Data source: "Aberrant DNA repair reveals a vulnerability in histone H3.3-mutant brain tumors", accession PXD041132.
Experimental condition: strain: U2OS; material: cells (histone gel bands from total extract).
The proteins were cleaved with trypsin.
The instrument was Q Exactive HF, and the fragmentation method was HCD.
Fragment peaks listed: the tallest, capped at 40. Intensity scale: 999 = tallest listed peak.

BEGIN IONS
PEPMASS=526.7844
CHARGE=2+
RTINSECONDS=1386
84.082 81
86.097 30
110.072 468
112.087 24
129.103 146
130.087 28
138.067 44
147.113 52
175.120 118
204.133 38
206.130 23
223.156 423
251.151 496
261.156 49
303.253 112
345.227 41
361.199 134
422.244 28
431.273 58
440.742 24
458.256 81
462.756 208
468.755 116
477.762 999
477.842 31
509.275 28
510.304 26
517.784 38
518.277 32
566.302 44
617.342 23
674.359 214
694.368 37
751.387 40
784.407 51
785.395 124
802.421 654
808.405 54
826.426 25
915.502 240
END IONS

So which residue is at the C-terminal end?
Arginine (R)

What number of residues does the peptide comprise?
9 residues.

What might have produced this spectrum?
HLQGGEKQR
Est. probability: 99%

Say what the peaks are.
| m/z | ion |
|---|---|
| 84.082 | imm(K-NH3) |
| 86.097 | imm(L/I) |
| 110.072 | imm(H) |
| 112.087 | imm(R-NH3) |
| 175.120 | y1 |
| 223.156 | a2 |
| 251.151 | b2 |
| 361.199 | b3-H2O |
| 431.273 | y3 |
| 458.256 | y8(2+) |
| 517.784 | prec-H2O(2+) |
| 518.277 | prec-NH3(2+) |
| 617.342 | y5 |
| 674.359 | y6 |
| 784.407 | y7-H2O |
| 785.395 | y7-NH3 |
| 802.421 | y7 |
| 915.502 | y8 |

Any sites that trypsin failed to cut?
1; cleavage was missed after K7.

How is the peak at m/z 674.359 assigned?
m/z 674.359 is y6: the last 6 residues (GGEKQR), charge 1+.